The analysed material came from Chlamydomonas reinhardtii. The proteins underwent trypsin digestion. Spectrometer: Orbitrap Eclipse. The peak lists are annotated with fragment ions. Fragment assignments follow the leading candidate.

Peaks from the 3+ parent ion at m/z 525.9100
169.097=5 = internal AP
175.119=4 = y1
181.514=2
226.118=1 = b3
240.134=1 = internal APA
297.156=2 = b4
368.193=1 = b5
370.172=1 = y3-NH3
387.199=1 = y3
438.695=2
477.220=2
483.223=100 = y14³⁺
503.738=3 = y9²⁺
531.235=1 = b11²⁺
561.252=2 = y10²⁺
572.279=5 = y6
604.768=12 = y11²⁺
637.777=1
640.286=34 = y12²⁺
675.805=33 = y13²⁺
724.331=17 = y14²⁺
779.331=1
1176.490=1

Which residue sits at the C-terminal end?
Arginine [R].

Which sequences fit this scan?
1) GAPAASDRYDGGAPDR | high, 99%